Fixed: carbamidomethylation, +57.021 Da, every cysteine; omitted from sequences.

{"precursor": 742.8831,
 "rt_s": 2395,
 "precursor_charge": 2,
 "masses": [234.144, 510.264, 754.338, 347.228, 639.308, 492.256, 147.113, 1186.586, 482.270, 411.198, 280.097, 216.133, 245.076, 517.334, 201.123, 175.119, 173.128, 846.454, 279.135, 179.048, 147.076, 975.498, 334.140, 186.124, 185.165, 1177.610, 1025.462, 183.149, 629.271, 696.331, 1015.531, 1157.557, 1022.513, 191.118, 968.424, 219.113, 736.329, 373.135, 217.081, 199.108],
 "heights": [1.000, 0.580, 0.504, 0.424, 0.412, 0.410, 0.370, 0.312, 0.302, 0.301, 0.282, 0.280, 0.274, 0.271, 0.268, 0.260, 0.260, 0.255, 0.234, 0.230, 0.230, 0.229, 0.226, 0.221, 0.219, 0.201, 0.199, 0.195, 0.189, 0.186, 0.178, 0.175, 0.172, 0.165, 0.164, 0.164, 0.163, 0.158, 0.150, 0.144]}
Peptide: (pyro)-QGGGKVEDVDGLISK
Match confidence: 0.99
PTMs: cyclisation to pyroglutamate on the N-terminus | Molecular formula: C63H105N17O24 | Calculated mass: 1483.7518 Da | Error: -0.1 ppm | Share of listed intensity explained: 62% | Bond coverage: 8 of 14 | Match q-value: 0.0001 | Order not fixed by the main ion series: Q1-K5, V9-D10, G11-L12
Peak annotations:
y1: 147.113
int. IS-CO: 173.128
int. GK: 186.124
int. IS: 201.123
y2-H2O: 216.133
int. ED-CO: 217.081
y2: 234.144
int. ED: 245.076
y3: 347.228
b5: 411.198
a6: 482.270
b6-H2O: 492.256
b6: 510.264
y5: 517.334
b7: 639.308
b8-H2O: 736.329
b8: 754.338
y8: 846.454
b10: 968.424
y9: 975.498

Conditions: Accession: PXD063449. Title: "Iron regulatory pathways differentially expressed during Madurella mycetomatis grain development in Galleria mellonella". Sampled organism(s): Madurella mycetomatis. Experimental condition: strain: MM55; material: mycelia; treatment: iron limitation; time: 7 days; medium: iron-deplete yeast nitrogen base with glucose and glutamine, pH 6.5; extract: SDS lysate, FASP tryptic digest. The proteins underwent trypsin digestion. The mass spectrometer used was Q Exactive, with HCD as the fragmentation method.